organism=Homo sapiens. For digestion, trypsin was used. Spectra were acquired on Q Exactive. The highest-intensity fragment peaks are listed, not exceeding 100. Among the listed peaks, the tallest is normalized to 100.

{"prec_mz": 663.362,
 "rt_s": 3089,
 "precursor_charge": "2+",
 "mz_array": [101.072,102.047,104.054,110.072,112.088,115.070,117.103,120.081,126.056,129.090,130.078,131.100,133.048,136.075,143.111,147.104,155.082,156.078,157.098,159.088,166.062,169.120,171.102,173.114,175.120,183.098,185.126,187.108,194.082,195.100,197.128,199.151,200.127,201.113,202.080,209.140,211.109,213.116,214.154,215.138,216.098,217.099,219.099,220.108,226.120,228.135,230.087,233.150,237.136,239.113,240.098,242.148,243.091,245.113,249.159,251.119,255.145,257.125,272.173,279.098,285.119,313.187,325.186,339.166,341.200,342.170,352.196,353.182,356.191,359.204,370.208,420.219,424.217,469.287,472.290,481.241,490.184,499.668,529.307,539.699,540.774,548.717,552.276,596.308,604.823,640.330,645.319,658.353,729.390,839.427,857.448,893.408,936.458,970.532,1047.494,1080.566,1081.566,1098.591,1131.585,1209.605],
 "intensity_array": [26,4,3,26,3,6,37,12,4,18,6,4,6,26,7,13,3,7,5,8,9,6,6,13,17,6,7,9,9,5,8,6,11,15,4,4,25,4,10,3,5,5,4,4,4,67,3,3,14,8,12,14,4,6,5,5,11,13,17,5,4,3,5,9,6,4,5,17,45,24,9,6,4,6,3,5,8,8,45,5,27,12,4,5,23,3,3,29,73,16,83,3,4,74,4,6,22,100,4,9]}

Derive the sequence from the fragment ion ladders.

Precursor (2+) at m/z 663.362: neutral mass 1324.709 Da.

y series | from C-terminus | start H2O + H+ (19.018):
y1 175.120: +156.102 = R
y2 272.173: +97.053 = P
y3 359.204: +87.031 = S
y4 472.290: +113.086 = L/I
y5 529.307: +57.017 = G
y6 658.353: +129.046 = E
y7 729.390: +71.037 = A
y8 857.448: +128.058 = Q
y9 970.532: +113.084 = L/I
y10 1098.591: +128.059 = Q
From the last y ion to the intact peptide (MH+): 227.13 = possibly A + R, or L/I + N, or Q + V (order not shown)

b ladder (N-terminus first), start = proton (1.007):
b2 228.135: +227.128 = possibly A + R, or L/I + N, or Q + V (order not shown)
b3 356.191: +128.056 = Q

From these steps alone: [227.128 Da]QLQAEGLSPR. I and L are not distinguished.

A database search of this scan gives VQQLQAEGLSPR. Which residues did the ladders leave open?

227.128 Da is VQ, whose residues add up to 227.127.
Whole peptide: calculated 1324.710 Da, measured 1324.709.

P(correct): 99%
Matched peaks:
1098.591 y10
857.448 y8
970.532 y9
729.390 y7
228.135 b2
529.307 y5
356.191 b3
658.353 y6
101.072 imm Q
211.109 b2-NH3
359.204 y3
604.823 y11-H2O^2
1081.566 y10-NH3
272.173 y2
175.120 y1
257.125 int QQ
255.145 y2-NH3
339.166 b3-NH3
370.208 int QQL
420.219 y8-H2O^2
112.088 imm R-NH3
313.187 int LQA
472.290 y4